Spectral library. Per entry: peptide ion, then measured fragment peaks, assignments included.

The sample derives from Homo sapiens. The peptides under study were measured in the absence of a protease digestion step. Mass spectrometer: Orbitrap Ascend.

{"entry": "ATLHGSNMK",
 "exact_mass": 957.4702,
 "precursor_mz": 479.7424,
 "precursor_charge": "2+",
 "msms": [[110.071, 9, "imm H"], [112.051, 12], [115.087, 2], [129.102, 28, "y(1)-H2O"], [130.086, 11, "y(1)-NH3"], [130.177, 2], [131.082, 3], [135.035, 4], [136.062, 11], [136.076, 5], [143.118, 2], [145.098, 5, "a(2)"], [147.113, 10, "y(1)"], [155.082, 3, "b(2)-H2O"], [155.825, 2], [159.077, 3], [159.113, 11], [161.093, 3], [169.134, 2], [171.113, 2], [173.129, 2], [187.545, 2], [195.088, 2], [204.134, 2], [226.082, 2], [234.803, 2], [240.135, 3], [250.121, 2], [258.144, 3], [268.167, 2, "b(3)-H2O"], [306.048, 3], [311.336, 2], [312.099, 2], [316.183, 2], [329.894, 2], [334.382, 3], [364.834, 3], [393.702, 7, "y(7)^2"], [397.691, 2, "b(8)-H2O^2"], [402.237, 3], [420.081, 4], [423.234, 3, "b(4)"], [444.226, 3, "y(8)^2"], [457.735, 3], [462.212, 3], [465.225, 3], [509.248, 3], [536.251, 12, "y(5)"], [543.328, 5], [596.341, 8], [600.315, 4], [656.287, 4, "y(6)-NH3"], [673.309, 36, "y(6)"], [681.329, 7, "b(7)"], [691.212, 3], [700.408, 7], [769.431, 4], [771.414, 7], [786.399, 4, "y(7)"], [812.387, 12], [829.433, 6], [871.037, 4], [940.475, 16], [958.484, 100, "precursor"]]}
Reliability: 0.99

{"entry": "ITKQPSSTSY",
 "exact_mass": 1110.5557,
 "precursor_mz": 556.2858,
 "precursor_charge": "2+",
 "msms": [[129.102, 13], [130.086, 3], [136.076, 8, "imm Y"], [142.123, 5], [143.082, 2], [147.113, 4], [165.055, 6], [173.129, 2], [182.081, 15, "y(1)"], [187.145, 9, "a(2)"], [189.088, 2], [215.139, 5, "b(2)"], [223.108, 2], [226.119, 3], [230.150, 2], [244.130, 2], [261.155, 5], [269.113, 14, "y(2)"], [372.226, 2], [384.226, 2], [397.198, 6], [453.283, 2, "b(4)-H2O"], [471.292, 9, "b(4)"], [488.684, 2], [489.185, 2], [498.281, 2], [510.758, 4], [538.219, 2], [538.301, 2], [547.257, 2], [547.757, 4], [547.801, 2], [553.226, 2], [629.327, 4], [641.278, 17, "y(6)"], [645.347, 4], [698.351, 2], [716.360, 2], [749.397, 3], [751.330, 4, "y(7)-H2O"], [769.339, 3, "y(7)"], [773.445, 4], [825.454, 2, "b(8)-H2O"], [832.434, 2], [837.461, 2], [843.462, 5, "b(8)"], [853.423, 2], [861.407, 2], [884.475, 4], [896.435, 5], [897.433, 34, "y(8)"], [901.504, 4], [912.477, 8, "b(9)-H2O"], [920.342, 2], [930.485, 6, "b(9)"], [932.335, 3], [980.475, 2, "y(9)-H2O"], [997.485, 7], [998.476, 27, "y(9)"], [998.556, 31], [1007.469, 2], [1008.462, 3], [1013.578, 8], [1111.633, 100]]}
Reliability: 0.99

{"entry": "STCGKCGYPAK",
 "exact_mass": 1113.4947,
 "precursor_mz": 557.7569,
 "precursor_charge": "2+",
 "msms": [[116.071, 4], [129.102, 7, "y(1)-H2O"], [130.086, 4, "y(1)-NH3"], [136.076, 1, "imm Y"], [141.102, 1], [143.082, 5], [147.113, 4, "y(1)"], [157.098, 2], [161.092, 3, "a(2)"], [171.077, 13, "b(2)-H2O"], [186.124, 2], [189.087, 2, "b(2)"], [197.092, 1], [218.150, 2, "y(2)"], [242.114, 9], [244.166, 1], [254.162, 1], [275.172, 1], [315.203, 8, "y(3)"], [485.251, 1], [493.756, 1], [494.257, 2], [526.257, 1], [535.292, 2, "y(5)"], [539.742, 1], [548.749, 3, "precursor-H2O^2"], [549.285, 2], [582.287, 1], [612.219, 1], [615.346, 4], [638.297, 3, "y(6)"], [672.368, 10], [759.401, 12], [800.303, 5, "b(8)"], [823.408, 4, "y(8)"], [838.439, 2], [856.454, 100], [925.409, 1], [926.415, 18, "y(9)"], [927.500, 23], [949.456, 3], [968.392, 1, "b(10)"], [1027.460, 6, "y(10)"], [1050.504, 12], [1114.498, 65, "precursor"]]}
Reliability: 0.99

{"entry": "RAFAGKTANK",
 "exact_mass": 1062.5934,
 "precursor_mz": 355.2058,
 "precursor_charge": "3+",
 "msms": [[110.071, 7], [116.071, 4], [120.081, 7, "imm F"], [129.102, 51, "y(1)-H2O"], [130.086, 15, "y(1)-NH3"], [136.076, 2], [139.087, 2], [141.102, 2], [143.082, 4], [145.097, 4], [147.113, 9, "y(1)"], [151.087, 2], [157.109, 2], [159.113, 8], [173.093, 3], [183.125, 3], [186.124, 6], [195.113, 2], [200.151, 3, "a(2)"], [209.092, 2], [211.119, 3, "b(2)-NH3"], [226.119, 8], [228.146, 9, "b(2)"], [237.135, 2], [243.147, 2, "y(2)-H2O"], [244.130, 4, "y(2)-NH3"], [261.157, 8, "y(2)"], [267.000, 4], [268.979, 32], [269.162, 2], [285.010, 100], [299.026, 4], [327.214, 2], [332.194, 6, "y(3)"], [339.039, 3], [347.218, 7, "a(3)"], [357.707, 3, "b(7)-H2O^2"], [358.209, 3, "int. AGKT"], [366.711, 3, "b(7)^2"], [373.081, 2], [373.184, 2], [375.214, 24, "b(3)"], [379.228, 2], [402.230, 2, "b(8)^2"], [413.251, 2], [418.256, 11, "a(4)"], [433.241, 14, "y(4)"], [440.233, 2], [445.251, 2, "y(9)-H2O^2"], [446.251, 9, "b(4)"], [468.256, 3], [475.278, 9, "a(5)"], [486.247, 2, "b(5)-NH3"], [503.273, 24, "b(5)"], [520.300, 8], [583.320, 5], [600.346, 2, "y(6)-H2O"], [618.359, 4, "y(6)"], [631.369, 10, "b(6)"], [670.379, 10], [696.396, 5], [700.390, 2], [1045.593, 3], [1063.601, 19, "precursor"]]}
Reliability: 0.99